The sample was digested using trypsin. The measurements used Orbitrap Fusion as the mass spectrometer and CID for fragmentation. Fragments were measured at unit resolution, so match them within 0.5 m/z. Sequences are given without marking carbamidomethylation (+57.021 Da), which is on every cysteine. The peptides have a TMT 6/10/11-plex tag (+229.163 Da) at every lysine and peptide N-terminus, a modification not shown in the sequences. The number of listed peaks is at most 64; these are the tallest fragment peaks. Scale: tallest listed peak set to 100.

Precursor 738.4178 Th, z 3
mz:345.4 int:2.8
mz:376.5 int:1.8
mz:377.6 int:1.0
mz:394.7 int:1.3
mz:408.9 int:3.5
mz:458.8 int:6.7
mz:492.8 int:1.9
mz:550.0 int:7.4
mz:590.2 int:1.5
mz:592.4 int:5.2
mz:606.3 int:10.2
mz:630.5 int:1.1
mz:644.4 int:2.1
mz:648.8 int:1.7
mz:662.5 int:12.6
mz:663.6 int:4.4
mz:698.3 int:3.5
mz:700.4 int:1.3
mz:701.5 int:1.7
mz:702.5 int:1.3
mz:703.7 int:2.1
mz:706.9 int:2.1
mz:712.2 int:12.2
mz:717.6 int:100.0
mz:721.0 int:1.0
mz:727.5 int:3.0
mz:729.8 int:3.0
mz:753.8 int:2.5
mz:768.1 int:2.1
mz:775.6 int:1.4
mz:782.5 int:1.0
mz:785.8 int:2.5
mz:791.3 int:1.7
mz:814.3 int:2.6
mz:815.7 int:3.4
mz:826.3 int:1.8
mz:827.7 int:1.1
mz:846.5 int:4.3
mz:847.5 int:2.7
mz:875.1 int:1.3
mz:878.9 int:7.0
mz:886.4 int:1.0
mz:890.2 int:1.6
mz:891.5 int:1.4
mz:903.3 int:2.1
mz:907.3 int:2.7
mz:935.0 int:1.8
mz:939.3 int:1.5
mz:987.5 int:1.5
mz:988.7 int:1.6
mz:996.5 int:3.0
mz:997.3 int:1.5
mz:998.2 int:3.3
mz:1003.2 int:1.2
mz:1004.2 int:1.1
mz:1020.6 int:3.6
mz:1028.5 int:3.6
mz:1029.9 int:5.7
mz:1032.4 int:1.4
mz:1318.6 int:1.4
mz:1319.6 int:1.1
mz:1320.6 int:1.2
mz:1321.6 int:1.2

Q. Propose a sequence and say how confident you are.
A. DLKPANILVM[+15.9949]GEGPER
Estimated probability: 99%

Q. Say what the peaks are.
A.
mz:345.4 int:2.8 ?
mz:376.5 int:1.8 ?
mz:377.6 int:1.0 ?
mz:394.7 int:1.3 ?
mz:408.9 int:3.5 ?
mz:458.8 int:6.7 ?
mz:492.8 int:1.9 ?
mz:550.0 int:7.4 ?
mz:590.2 int:1.5 ?
mz:592.4 int:5.2 ?
mz:606.3 int:10.2 b7^2
mz:630.5 int:1.1 ?
mz:644.4 int:2.1 y6
mz:648.8 int:1.7 ?
mz:662.5 int:12.6 b8^2
mz:663.6 int:4.4 ?
mz:698.3 int:3.5 ?
mz:700.4 int:1.3 ?
mz:701.5 int:1.7 ?
mz:702.5 int:1.3 ?
mz:703.7 int:2.1 ?
mz:706.9 int:2.1 ?
mz:712.2 int:12.2 b9^2
mz:717.6 int:100.0 ?
mz:721.0 int:1.0 ?
mz:727.5 int:3.0 ?
mz:729.8 int:3.0 ?
mz:753.8 int:2.5 ?
mz:768.1 int:2.1 ?
mz:775.6 int:1.4 ?
mz:782.5 int:1.0 ?
mz:785.8 int:2.5 ?
mz:791.3 int:1.7 ?
mz:814.3 int:2.6 b11^2
mz:815.7 int:3.4 b3
mz:826.3 int:1.8 ?
mz:827.7 int:1.1 ?
mz:846.5 int:4.3 ?
mz:847.5 int:2.7 ?
mz:875.1 int:1.3 ?
mz:878.9 int:7.0 ?
mz:886.4 int:1.0 ?
mz:890.2 int:1.6 ?
mz:891.5 int:1.4 ?
mz:903.3 int:2.1 ?
mz:907.3 int:2.7 b13^2
mz:935.0 int:1.8 ?
mz:939.3 int:1.5 ?
mz:987.5 int:1.5 ?
mz:988.7 int:1.6 ?
mz:996.5 int:3.0 ?
mz:997.3 int:1.5 ?
mz:998.2 int:3.3 ?
mz:1003.2 int:1.2 ?
mz:1004.2 int:1.1 ?
mz:1020.6 int:3.6 ?
mz:1028.5 int:3.6 ?
mz:1029.9 int:5.7 ?
mz:1032.4 int:1.4 ?
mz:1318.6 int:1.4 ?
mz:1319.6 int:1.1 ?
mz:1320.6 int:1.2 ?
mz:1321.6 int:1.2 ?

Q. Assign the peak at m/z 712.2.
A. m/z 712.2 is labelled b9^2, which refers to the first 9 residues (DLKPANILV), charge 2+.

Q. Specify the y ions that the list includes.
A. y6.

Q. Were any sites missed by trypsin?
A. No missed sites.

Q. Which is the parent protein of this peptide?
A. Cyclin-dependent kinase 8 (CDK8, P49336), residues 151 to 166 (other genes whose proteins hold it: 1).